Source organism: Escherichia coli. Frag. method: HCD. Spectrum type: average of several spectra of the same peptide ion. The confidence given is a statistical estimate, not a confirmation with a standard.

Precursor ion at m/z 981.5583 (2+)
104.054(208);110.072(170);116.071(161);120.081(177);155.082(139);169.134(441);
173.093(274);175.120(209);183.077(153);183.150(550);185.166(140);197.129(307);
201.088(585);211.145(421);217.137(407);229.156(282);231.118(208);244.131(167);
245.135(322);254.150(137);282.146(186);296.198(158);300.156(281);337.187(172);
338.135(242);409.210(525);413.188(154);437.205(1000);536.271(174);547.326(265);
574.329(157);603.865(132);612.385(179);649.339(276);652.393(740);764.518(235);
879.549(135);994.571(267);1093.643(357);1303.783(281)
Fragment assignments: y1 at 175.120, y6 at 764.518, y7 at 879.549, y8 at 994.571, y9 at 1093.643, y9(2+) at 547.326, y10(2+) at 603.865, y11 at 1303.783, y11(2+) at 652.393, b2 at 201.088, b3 at 300.156, b2-H2O at 183.077, b3-H2O at 282.146, a2 at 173.093, Imm-M at 104.054, Imm-H at 110.072
Best candidate: EAVM[Oxidation]IVPIVDDHLILIR
P(correct): 99%
Explained intensity: 39%
Source protein: ADP compounds hydrolase NudE (nudE, P45799)
Residues: 48-64
Taxon: Escherichia coli